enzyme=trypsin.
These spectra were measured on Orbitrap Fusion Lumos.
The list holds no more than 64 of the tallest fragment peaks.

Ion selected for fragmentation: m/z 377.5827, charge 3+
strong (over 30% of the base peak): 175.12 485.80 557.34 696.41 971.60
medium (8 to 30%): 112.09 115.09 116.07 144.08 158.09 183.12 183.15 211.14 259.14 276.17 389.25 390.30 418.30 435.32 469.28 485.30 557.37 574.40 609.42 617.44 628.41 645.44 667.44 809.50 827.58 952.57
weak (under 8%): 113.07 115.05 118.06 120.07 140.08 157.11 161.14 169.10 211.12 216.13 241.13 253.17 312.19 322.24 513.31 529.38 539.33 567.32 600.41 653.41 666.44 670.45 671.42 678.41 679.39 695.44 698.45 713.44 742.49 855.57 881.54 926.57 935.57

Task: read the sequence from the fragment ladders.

The precursor ion (m/z 377.5827, charge 3+) has a neutral mass of 1129.726 Da.

y-ion ladder, read starting at the C-terminus, from H2O plus a proton (19.018):
y1 175.12: +156.10 = R
y2 276.17: +101.05 = T
y3 389.25: +113.08 = L/I
y5 557.34: +168.09 = a mass that would fit A + P
y6 713.44: +156.10 = R
Between the last y ion and the whole peptide (MH+): 417.29 = L/I with the terminal +304.21

b fragments, read from the N-terminus, starting with one proton (1.007):
b1 418.30: +417.29 = L/I with the terminal +304.21
b2 574.40: +156.10 = R
b3 645.44: +71.04 = A
b4 742.49: +97.05 = P
b5 855.57: +113.08 = L/I
MH+ - H2O - last b ion: 257.15 = a mass that would fit R + T

It matches [+304.2071]-IRAPITR, which is 1129.726 Da by calculation. The steps do not tell L from I, so the letters chosen there are not shown by the ladders.

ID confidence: 99%
Identified fragments:
ion	m/z
y1	175.12
y2	276.17
y3	389.25
y5	557.34
y6	713.44
b1	418.30
b2	574.40
b3	645.44
b4	742.49
b5	855.57
y1-18	157.11
y1-17	158.09
y2-17	259.14
y4-17	469.28
y5-18	539.33
y6-18	695.44
y6-17	696.41
b2-17	557.37
b3-17	628.41
a1	390.30
a3	617.44
a5	827.58
internal-AP	169.10
internal-PI-28	183.15
internal-PI	211.14
internal-PIT	312.19
immonium R-17	112.09